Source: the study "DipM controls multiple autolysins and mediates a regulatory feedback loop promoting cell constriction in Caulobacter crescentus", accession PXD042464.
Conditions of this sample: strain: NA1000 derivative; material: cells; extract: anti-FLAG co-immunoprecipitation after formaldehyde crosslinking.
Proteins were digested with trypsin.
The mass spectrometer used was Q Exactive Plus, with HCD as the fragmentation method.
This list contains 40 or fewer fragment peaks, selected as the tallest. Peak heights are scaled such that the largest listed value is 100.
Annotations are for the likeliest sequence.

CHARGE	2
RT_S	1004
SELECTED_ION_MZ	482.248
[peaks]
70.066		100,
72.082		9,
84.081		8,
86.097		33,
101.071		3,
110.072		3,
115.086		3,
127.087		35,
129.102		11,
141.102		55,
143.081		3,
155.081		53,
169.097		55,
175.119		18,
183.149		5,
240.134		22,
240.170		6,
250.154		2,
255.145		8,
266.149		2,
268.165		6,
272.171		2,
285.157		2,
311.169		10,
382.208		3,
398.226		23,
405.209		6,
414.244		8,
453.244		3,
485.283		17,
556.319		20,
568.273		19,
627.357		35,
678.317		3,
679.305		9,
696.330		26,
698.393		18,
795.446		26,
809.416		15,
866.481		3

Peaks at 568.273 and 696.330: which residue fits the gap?
For a gap of 128.057, the match is glutamine (Q), with residue mass 128.059.

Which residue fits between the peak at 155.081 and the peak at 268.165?
Observed 113.084, residue mass 113.084, matched to leucine or isoleucine (L/I).

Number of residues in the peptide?
Peptide length = 8 residues.

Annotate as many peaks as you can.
{"70.066": "immonium P", "86.097": "immonium L/I", "101.071": "immonium Q", "127.087": "a2", "155.081": "b2", "175.119": "y1", "240.170": "a3", "250.154": "b3-H2O", "268.165": "b3", "405.209": "y3", "568.273": "y4", "678.317": "y5-H2O", "679.305": "y5-NH3", "696.330": "y5", "809.416": "y6"}

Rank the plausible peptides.
1) GPIQYTER | 99%

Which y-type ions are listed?
y1, y3, y4, y5 and y6.